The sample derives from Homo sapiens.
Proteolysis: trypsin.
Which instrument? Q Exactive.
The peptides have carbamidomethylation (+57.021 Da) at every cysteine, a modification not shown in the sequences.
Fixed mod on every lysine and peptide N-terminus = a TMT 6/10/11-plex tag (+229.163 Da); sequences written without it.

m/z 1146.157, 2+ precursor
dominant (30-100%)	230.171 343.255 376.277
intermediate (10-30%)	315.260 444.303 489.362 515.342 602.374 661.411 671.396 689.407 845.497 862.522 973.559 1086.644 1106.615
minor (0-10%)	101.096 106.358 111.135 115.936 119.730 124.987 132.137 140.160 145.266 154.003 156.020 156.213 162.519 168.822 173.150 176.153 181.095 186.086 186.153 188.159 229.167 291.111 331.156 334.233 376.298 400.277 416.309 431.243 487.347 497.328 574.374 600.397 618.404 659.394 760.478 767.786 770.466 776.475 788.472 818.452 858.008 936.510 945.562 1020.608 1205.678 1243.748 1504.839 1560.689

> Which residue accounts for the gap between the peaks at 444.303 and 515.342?
For a gap of 71.039, the match is alanine (A), with residue mass 71.037.

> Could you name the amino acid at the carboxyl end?
Lysine, symbol K.

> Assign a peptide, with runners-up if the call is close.
LTASSVGQIVGLCSAEIK - 99%

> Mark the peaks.
cleaved tag: 230.171
a1: 315.260
b1: 343.255
y1: 376.277
a2: 416.309
b2: 444.303
a3: 487.347
y2: 489.362
b3-H2O: 497.328
b3: 515.342
y3-H2O: 600.397
b4: 602.374
y3: 618.404
a5: 661.411
b5-H2O: 671.396
b5: 689.407
a6: 760.478
b6-H2O: 770.466
y5: 776.475
b6: 788.472
b7: 845.497
y6: 936.510
a8: 945.562
b8: 973.559
b9: 1086.644
y8: 1106.615
y9: 1205.678